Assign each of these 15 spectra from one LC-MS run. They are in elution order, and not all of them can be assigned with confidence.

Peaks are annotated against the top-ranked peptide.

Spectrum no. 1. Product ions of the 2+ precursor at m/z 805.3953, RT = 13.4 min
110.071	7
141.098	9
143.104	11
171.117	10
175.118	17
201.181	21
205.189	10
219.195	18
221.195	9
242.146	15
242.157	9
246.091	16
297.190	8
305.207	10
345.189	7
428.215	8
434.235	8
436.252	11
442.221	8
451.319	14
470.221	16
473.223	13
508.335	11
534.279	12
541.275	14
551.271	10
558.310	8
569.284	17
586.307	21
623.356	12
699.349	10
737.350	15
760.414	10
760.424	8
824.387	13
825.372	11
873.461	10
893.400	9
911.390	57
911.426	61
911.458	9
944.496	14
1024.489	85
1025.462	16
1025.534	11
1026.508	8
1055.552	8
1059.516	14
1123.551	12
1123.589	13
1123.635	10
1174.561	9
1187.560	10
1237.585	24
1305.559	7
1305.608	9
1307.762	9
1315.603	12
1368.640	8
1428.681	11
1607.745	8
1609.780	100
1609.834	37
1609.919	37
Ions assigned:
- 175.118: y1 +R
- 944.496: y10
- 1059.516: y11 +D
- 436.252: b1 +(+304.21)-M
- 551.271: b2 +D
- 737.350: b4 +DA
- 428.215: y9-H2O(2+)
- 1609.780: p
Ranking:
1. (+304.21)-MDDAGGAVDEVAR (90%)
Precursor error: +2.5 ppm; Explained intensity: 18%; Observed mass: 1608.776 Da

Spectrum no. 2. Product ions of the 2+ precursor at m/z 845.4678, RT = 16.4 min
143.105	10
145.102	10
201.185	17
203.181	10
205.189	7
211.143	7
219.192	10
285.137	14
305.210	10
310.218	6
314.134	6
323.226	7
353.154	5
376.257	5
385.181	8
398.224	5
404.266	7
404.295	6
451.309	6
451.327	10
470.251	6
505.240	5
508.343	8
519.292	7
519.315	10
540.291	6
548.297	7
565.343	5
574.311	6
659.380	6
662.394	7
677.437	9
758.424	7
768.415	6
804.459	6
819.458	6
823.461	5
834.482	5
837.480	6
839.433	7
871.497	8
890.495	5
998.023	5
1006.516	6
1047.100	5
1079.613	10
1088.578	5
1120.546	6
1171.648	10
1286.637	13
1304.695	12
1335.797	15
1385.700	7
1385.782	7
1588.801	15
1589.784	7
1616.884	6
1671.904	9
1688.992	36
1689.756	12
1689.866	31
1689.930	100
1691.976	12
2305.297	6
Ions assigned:
- 758.424: y7
- 871.497: y8 +I
- 1171.648: y11 +SNV
- 519.315: b2 +(+304.21)-VD
- 819.458: b5 +SNV
Ranking:
1. (+304.21)-VDSNVIALSPNTR (90%)
Precursor error: -9.1 ppm; Explained intensity: 6%; Taxon: Arachis hypogaea; Observed mass: 1688.921 Da

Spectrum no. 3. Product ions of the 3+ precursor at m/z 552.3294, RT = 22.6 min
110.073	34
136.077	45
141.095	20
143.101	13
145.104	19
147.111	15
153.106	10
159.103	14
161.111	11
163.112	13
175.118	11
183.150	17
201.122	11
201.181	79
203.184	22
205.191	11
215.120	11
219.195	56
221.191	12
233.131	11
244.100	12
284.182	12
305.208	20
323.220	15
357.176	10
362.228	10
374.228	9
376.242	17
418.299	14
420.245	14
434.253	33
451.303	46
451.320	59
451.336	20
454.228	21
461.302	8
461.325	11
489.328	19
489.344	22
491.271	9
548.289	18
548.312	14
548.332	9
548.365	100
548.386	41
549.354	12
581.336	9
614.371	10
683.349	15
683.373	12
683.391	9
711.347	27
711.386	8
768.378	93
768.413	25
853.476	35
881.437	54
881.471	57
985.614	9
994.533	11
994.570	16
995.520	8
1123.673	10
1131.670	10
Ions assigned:
- 451.320: y1 +K(+304.21)
- 548.365: y2 +P
- 434.253: b1 +(+304.21)-E
- 491.271: b2 +G
- 548.289: b3 +G
- 711.347: b4 +Y
- 768.378: b5 +G
- 881.471: b6 +L
- 994.533: b7 +I
- 136.077: imm. Y
- 305.208: whole tag
Ranking:
1. (+304.21)-EGGYGLIIPK(+304.21) (99%)
Precursor error: -15.2 ppm; Explained intensity: 33%; Taxon: Arachis hypogaea; Observed mass: 1653.966 Da

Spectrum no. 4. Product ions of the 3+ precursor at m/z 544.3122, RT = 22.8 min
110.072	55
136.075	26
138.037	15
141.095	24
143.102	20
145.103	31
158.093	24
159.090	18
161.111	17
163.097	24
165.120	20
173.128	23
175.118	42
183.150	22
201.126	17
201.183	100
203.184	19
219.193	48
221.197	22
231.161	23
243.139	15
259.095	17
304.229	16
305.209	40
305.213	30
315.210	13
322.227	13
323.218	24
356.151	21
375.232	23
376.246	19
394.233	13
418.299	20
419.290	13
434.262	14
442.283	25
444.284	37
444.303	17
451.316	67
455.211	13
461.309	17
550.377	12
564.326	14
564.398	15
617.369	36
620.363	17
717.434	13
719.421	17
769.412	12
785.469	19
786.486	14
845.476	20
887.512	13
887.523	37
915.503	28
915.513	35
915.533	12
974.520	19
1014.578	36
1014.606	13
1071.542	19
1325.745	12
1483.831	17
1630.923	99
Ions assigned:
- 175.118: y1 +R
- 375.232: y3 +SI
- 617.369: y5 +LE
- 845.476: y7 +EV
- 974.520: y8 +E
- 461.309: b1 +(+304.21)-R
- 231.161: b1(2+)
- 786.486: b4 +VPE
- 915.513: b5 +E
- 1014.578: b6 +V
- 158.093: y1-NH3
- 1325.745: b9-H2O
- 887.523: a5
- 305.213: whole tag
Ranking:
1. (+304.21)-RVPEEVLESIR (99%)
Precursor error: -12.8 ppm; Explained intensity: 23%; Observed mass: 1629.915 Da

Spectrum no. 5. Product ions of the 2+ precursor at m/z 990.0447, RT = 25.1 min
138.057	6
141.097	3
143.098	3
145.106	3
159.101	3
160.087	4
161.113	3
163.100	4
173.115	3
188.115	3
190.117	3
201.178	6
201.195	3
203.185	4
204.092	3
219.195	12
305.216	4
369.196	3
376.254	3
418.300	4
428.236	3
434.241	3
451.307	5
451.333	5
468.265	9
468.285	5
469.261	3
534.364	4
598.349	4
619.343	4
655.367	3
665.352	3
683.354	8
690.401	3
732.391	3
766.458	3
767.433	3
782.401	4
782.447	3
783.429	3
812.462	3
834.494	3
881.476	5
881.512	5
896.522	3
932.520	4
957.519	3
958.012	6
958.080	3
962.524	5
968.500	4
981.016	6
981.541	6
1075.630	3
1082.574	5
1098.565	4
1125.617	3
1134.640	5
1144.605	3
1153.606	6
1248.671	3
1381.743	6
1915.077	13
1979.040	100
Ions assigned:
- 598.349: y2 +M(+15.99)K(+304.21)
- 1098.565: y7
- 468.285: b1 +(+304.21)-Y
- 683.354: b3 +SQ
- 782.447: b4 +V
- 881.512: b5 +V
- 1082.574: b7 +SN
- 1153.606: b8 +A
- 1381.743: b10 +LD
- 665.352: b3-H2O
- 1248.671: b9-H2O
- 655.367: a3
- 1125.617: a8
- 981.016: p-H2O(2+)
- 981.541: p-NH3(2+)
Ranking:
1. (+304.21)-YSQVVSNALDM(+15.99)K(+304.21) (99%)
Precursor error: +4.7 ppm; Explained intensity: 19%; Observed mass: 1978.075 Da

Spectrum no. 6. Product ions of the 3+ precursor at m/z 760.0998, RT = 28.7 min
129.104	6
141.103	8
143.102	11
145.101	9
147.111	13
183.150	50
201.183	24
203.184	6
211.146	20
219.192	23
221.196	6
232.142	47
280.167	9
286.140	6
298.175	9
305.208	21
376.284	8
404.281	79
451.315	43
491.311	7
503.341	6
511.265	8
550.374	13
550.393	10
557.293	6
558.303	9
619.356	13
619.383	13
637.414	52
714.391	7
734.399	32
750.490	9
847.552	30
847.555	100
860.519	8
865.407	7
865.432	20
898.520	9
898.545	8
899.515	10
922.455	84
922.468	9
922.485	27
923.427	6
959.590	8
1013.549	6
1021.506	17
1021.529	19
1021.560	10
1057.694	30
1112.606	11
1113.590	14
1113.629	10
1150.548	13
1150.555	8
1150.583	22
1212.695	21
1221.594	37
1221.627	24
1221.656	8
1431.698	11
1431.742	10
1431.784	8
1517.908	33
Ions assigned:
- 451.315: y1 +K(+304.21)
- 550.393: y2 +V
- 637.414: y3 +S
- 750.490: y4 +I
- 847.555: y5 +P
- 1057.694: y7 +PI
- 404.281: b1 +(+304.21)-V
- 491.311: b2 +S
- 619.383: b3 +Q
- 734.399: b4 +D
- 865.432: b5 +M
- 922.455: b6 +G
- 1021.529: b7 +V
- 1150.583: b8 +E
- 1221.594: b9 +A
- 1431.742: b11 +PI
- 376.284: a1
- 183.150: internal PI-CO
- 211.146: internal PI
- 280.167: internal PIS-H2O
- 286.140: internal GVE
- 298.175: internal PIS
Ranking:
1. (+304.21)-VSQDMGVEAPIPISVK(+304.21) (99%)
Precursor error: -3.9 ppm; Explained intensity: 55%; Observed mass: 2277.278 Da

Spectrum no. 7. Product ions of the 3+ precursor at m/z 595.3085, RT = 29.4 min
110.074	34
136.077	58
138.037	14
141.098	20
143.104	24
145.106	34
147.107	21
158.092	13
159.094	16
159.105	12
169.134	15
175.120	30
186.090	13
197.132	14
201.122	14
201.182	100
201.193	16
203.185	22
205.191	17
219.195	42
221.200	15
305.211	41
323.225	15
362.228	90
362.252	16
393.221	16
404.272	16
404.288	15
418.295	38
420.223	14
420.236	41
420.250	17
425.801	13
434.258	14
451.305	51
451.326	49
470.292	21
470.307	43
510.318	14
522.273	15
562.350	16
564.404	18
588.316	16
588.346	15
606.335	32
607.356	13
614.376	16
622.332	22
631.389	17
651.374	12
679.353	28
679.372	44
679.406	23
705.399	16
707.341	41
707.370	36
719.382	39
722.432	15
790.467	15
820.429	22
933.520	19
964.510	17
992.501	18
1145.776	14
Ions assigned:
- 175.120: y1 +R
- 393.221: y3 +AF
- 522.273: y4 +E
- 707.341: y6 +GQ
- 820.429: y7 +L
- 362.228: b1 +(+304.21)-G
- 679.372: b4 +PYG
- 964.510: b7 +IGD
- 158.092: y1-NH3
- 651.374: a4
- 136.077: imm. Y
- 305.211: whole tag
Ranking:
1. (+304.21)-GPYGIGDLGQEAFR (99%)
Precursor error: -9.6 ppm; Explained intensity: 25%; Observed mass: 1782.904 Da

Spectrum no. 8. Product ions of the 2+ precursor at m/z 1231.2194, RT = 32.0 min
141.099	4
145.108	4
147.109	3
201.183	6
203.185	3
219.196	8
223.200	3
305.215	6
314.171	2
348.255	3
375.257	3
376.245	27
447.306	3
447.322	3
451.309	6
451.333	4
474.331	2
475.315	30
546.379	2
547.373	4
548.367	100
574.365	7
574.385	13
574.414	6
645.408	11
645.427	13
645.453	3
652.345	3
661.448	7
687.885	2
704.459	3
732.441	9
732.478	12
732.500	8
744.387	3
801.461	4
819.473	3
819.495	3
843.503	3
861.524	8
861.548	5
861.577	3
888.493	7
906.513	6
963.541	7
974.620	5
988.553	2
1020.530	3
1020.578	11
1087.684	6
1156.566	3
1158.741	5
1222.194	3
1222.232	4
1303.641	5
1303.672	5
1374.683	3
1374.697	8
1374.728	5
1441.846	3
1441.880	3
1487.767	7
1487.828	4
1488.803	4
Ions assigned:
- 548.367: y2 +PK(+304.21)
- 661.448: y3 +L
- 732.500: y4 +A
- 861.524: y5 +E
- 974.620: y6 +I
- 1087.684: y7 +L
- 1158.741: y8 +A
- 1441.846: y11 +PDA
- 376.245: b1 +(+304.21)-A
- 475.315: b2 +V
- 574.385: b3 +V
- 645.427: b4 +A
- 819.495: b6 +SS
- 906.513: b7 +S
- 963.541: b8 +G
- 1020.578: b9 +G
- 1303.672: b12 +PDA
- 1374.728: b13 +A
- 1487.828: b14 +L
- 888.493: b7-H2O
- 348.255: a1
- 447.322: a2
- 1222.194: p-H2O(2+)
- 314.171: internal IEA
Ranking:
1. (+304.21)-AVVASSSGGPDAALIEALPK(+304.21) (99%)
Precursor error: +7.9 ppm; Explained intensity: 61%; Observed mass: 2460.424 Da

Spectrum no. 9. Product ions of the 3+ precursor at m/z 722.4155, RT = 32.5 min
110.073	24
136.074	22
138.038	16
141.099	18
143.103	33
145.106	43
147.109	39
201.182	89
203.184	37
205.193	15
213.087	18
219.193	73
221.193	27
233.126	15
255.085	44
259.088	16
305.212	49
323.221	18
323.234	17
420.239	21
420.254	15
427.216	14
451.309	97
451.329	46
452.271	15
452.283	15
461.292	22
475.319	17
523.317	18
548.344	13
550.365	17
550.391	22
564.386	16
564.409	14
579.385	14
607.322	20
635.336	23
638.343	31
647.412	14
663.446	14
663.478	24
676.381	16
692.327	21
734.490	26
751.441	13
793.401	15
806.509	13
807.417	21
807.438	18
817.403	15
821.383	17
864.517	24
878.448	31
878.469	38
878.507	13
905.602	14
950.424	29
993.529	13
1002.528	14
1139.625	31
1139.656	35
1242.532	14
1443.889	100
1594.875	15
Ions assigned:
- 451.309: y1 +K(+304.21)
- 550.391: y2 +V
- 663.478: y3 +I
- 475.319: b2 +(+304.21)-VA
- 676.381: b4 +SN
- 807.438: b5 +M
- 878.469: b6 +A
- 305.212: whole tag
Ranking:
1. (+304.21)-VASNMAPDLEVAIVK(+304.21) (90%)
Precursor error: -6.5 ppm; Explained intensity: 17%; Observed mass: 2164.225 Da

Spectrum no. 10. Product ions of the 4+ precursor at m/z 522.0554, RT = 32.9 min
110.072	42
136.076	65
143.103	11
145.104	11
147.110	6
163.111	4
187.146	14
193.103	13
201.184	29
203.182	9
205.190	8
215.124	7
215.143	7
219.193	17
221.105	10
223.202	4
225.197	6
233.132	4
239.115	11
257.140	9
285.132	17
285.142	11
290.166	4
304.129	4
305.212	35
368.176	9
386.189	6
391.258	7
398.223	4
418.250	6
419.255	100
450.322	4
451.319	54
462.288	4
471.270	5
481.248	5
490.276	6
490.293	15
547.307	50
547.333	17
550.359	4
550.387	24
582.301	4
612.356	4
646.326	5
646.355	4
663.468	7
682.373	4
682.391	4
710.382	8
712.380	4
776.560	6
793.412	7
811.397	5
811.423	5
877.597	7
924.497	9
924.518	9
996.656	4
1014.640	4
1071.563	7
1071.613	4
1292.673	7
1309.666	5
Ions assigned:
- 451.319: y1 +K(+304.21)
- 550.387: y2 +V
- 663.468: y3 +I
- 776.560: y4 +L
- 877.597: y5 +T
- 419.255: b1 +(+304.21)-N
- 490.293: b2 +A
- 547.307: b3 +G
- 710.382: b4 +Y
- 811.423: b5 +T
- 924.518: b6 +I
- 1071.563: b7 +F
- 1309.666: b9 +HT
- 996.656: y6-H2O
- 793.412: b5-H2O
- 1292.673: b9-NH3
- 391.258: a1
- 221.105: internal HT-H2O
- 239.115: internal HT
- 257.140: internal FH-CO
- 285.132: internal FH
- 110.072: imm. H
- 136.076: imm. Y
- 305.212: whole tag
Ranking:
1. (+304.21)-NAGYTIFHTLIVK(+304.21) (99%)
Precursor error: -15.3 ppm; Explained intensity: 64%; Taxon: Arachis hypogaea; Observed mass: 2084.192 Da

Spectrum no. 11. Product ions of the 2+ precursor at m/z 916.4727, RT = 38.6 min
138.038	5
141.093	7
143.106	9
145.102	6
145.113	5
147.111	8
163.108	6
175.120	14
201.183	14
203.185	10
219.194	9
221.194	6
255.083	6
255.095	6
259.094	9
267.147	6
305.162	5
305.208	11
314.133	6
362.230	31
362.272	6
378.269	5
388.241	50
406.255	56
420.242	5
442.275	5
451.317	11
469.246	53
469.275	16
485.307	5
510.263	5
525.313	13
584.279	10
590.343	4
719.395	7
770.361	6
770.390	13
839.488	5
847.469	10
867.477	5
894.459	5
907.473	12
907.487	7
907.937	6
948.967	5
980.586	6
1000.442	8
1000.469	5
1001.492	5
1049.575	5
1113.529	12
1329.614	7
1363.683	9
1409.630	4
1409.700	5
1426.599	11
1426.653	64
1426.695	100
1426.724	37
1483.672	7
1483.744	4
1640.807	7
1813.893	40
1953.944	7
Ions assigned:
- 175.120: y1 +R
- 584.279: y4 +DFF
- 770.390: y6 +SV
- 1000.469: y8 +TE
- 1329.614: y11 +SEL
- 1426.695: y12 +P
- 406.255: b1 +(+304.21)-T
- 590.343: b3 +PS
- 719.395: b4 +E
- 1363.683: b10
- 305.162: y2-NH3
- 485.307: b2-H2O
- 378.269: a1
- 907.473: p-H2O(2+)
- 314.133: internal PSE
Ranking:
1. (+304.21)-TPSELTESVDFFR (99%)
Precursor error: +0.1 ppm; Explained intensity: 31%; Observed mass: 1830.931 Da

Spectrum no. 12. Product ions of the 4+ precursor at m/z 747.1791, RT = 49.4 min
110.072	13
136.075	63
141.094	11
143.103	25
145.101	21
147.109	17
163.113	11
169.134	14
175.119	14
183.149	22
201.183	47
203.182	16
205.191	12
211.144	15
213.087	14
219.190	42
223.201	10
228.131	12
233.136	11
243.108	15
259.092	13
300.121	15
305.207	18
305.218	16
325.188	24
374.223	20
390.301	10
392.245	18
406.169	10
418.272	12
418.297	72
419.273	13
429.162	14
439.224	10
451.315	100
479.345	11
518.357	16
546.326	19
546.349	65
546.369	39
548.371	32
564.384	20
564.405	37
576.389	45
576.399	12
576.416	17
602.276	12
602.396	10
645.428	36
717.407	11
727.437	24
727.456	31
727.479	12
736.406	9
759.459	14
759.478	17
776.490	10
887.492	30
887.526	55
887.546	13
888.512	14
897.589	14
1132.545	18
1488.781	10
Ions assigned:
- 451.315: y1 +K(+304.21)
- 564.405: y2 +L
- 727.456: y3 +Y
- 897.589: y5 +GI
- 418.297: b1 +(+304.21)-L
- 546.349: b2 +Q
- 645.428: b3 +V
- 759.459: b4 +N
- 887.526: b5 +Q
- 390.301: a1
- 518.357: a2
- 243.108: internal AGN
- 325.188: internal QPV
- 406.169: internal AGNY
- 136.075: imm. Y
Ranking:
1. (+304.21)-LQVNQPVAGNYYPINLGIYLK(+304.21) (90%)
Precursor error: -2.5 ppm; Explained intensity: 39%; Observed mass: 2984.687 Da

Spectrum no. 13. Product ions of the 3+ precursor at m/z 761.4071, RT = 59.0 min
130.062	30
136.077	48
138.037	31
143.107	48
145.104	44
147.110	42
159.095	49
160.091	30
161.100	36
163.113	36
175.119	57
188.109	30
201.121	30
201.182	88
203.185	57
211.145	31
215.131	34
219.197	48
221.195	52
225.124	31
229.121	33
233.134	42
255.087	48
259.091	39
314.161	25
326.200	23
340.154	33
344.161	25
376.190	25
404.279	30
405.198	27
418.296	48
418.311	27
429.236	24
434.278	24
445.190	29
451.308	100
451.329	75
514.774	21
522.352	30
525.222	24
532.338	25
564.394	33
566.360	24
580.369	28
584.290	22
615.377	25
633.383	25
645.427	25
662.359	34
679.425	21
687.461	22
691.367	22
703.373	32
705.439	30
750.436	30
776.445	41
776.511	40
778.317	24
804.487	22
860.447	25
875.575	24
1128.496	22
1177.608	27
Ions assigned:
- 175.119: y1 +R
- 1128.496: y9
- 418.296: b1 +(+304.21)-I
- 633.383: b3 +QS
- 778.317: y6-H2O
- 615.377: b3-H2O
Ranking:
1. (+304.21)-IQSVPLVIGQFM(+15.99)EMVDR (50%)
2. (+304.21)-IQSVPLVIGQFMEM(+15.99)VDR (40%)
The doubt is over which residue is modified.
Taxon: Arachis hypogaea; Observed mass: 2281.199 Da

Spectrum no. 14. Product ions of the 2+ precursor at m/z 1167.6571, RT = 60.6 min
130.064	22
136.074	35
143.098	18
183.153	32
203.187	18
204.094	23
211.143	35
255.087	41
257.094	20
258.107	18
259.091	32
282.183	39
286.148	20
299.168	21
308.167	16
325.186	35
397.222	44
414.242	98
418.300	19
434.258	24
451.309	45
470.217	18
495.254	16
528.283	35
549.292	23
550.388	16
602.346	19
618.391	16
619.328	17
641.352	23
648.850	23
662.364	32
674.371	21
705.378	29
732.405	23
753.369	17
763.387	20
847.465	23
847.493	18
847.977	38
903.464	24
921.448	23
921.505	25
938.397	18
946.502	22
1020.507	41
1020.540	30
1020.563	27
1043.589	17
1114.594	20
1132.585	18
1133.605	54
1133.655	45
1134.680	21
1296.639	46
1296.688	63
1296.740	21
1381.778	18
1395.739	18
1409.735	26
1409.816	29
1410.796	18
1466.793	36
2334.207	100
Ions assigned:
- 414.242: y4
- 528.283: y5 +N
- 641.352: y6 +L
- 434.258: b1 +(+304.21)-E
- 549.292: b2 +D
- 662.364: b3 +L
- 921.505: b6 +TGT
- 1020.563: b7 +V
- 1133.655: b8 +L
- 1296.688: b9 +Y
- 1409.816: b10 +I
- 1466.793: b11 +G
- 903.464: b6-H2O
- 282.183: internal PLA
- 136.074: imm. Y
Ranking:
1. (+304.21)-EDLTGTVLYIGQVLNPLAN (99%)
Precursor error: +9.0 ppm; Explained intensity: 30%; Taxon: Arachis hypogaea; Observed mass: 2333.300 Da

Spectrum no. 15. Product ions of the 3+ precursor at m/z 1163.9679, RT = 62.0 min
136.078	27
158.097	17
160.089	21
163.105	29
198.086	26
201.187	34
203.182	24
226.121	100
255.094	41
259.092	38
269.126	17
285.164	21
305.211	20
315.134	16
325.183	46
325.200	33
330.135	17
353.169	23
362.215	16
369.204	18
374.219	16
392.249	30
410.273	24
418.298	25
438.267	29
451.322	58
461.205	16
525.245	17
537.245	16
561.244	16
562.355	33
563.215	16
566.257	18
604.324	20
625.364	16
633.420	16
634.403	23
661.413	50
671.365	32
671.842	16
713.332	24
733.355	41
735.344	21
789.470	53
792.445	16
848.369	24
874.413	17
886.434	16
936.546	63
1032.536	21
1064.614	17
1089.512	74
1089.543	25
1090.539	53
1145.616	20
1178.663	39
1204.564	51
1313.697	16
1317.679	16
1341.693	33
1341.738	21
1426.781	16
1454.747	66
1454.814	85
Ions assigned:
- 733.355: y6
- 848.369: y7 +D
- 1089.512: y10 +GLA
- 1204.564: y11 +D
- 392.249: b1 +(+304.21)-S
- 562.355: b3 +LG
- 661.413: b4 +V
- 789.470: b5 +Q
- 936.546: b6 +F
- 1064.614: b7 +Q
- 1178.663: b8 +N
- 1341.693: b9 +Y
- 1454.814: b10 +L
- 158.097: y1-NH3
- 136.078: imm. Y
Ranking:
1. (+304.21)-SLGVQFQNYLPQVLPAILDGLADENESVR (90%)
Precursor error: +10.3 ppm; Explained intensity: 33%; Observed mass: 3488.882 Da

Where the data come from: The analysed material came from Arachis hypogaea. Sample details: run type: fraction series; material: shell; extract: high-pH reversed-phase peptide fraction; itraq channels: mixed treatment conditions. Protein cleavage by trypsin. Instrument used: TripleTOF 5600.